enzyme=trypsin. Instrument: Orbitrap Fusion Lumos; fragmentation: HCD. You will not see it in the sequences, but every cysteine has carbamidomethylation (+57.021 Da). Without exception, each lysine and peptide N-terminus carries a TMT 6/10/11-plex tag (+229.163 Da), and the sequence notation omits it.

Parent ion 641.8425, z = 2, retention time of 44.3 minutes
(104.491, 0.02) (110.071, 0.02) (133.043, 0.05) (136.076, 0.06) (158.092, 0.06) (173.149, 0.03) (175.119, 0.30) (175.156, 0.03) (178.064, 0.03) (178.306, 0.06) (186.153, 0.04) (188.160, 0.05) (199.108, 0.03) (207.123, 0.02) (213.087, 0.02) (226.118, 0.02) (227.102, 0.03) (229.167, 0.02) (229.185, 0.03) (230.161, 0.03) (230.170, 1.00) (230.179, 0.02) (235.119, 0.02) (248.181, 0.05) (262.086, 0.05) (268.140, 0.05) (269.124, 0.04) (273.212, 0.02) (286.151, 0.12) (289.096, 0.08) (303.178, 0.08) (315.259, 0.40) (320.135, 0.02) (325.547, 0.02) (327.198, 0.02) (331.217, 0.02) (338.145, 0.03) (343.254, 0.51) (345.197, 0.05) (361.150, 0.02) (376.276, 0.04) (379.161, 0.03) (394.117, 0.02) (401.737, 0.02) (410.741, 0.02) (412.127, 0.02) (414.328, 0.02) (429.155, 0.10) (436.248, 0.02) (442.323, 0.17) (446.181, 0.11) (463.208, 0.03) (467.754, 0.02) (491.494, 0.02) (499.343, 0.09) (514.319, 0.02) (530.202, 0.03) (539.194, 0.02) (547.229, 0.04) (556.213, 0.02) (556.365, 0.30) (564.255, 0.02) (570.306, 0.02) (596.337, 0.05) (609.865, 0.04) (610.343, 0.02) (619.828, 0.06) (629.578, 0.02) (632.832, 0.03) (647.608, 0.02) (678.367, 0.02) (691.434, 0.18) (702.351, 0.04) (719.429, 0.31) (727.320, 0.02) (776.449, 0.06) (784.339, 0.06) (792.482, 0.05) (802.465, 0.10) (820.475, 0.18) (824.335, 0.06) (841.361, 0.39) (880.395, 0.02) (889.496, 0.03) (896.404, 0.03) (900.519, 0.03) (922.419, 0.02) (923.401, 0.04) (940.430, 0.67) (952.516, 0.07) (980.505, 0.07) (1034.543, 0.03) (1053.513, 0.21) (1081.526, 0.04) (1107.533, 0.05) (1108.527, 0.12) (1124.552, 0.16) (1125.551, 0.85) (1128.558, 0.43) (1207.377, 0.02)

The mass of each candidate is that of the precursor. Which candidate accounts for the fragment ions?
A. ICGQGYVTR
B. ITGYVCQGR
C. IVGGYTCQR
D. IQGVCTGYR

C, which is IVGGYTCQR. Matched b and y fragment ions: 3 for A, 3 for B, 15 for C and 3 for D.

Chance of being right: 0.99
Fragment annotation: intact tag at 230.170; y8 at 940.430; b1 at 343.254; a1 at 315.259; y7 at 841.361; b5 at 719.429; b4 at 556.365; y1 at 175.119; b6 at 820.475; a5 at 691.434; b2 at 442.323; y2-NH3 at 286.151; y3-NH3 at 446.181; b6-H2O at 802.465; b3 at 499.343; int. CQ at 289.096; y2 at 303.178; a7 at 952.516; b7 at 980.505; y7-NH3 at 824.335; y6 at 784.339; y1-NH3 at 158.092; Y immonium at 136.076; a6 at 792.482; C(cam) immonium at 133.043; int. TC at 262.086; y8-NH3 at 923.401; y4-NH3 at 547.229; y3 at 463.208; int. GGYT at 379.161; parent-H2O++ at 632.832; y4 at 564.255; a2 at 414.328; y5 at 727.320; y8-H2O at 922.419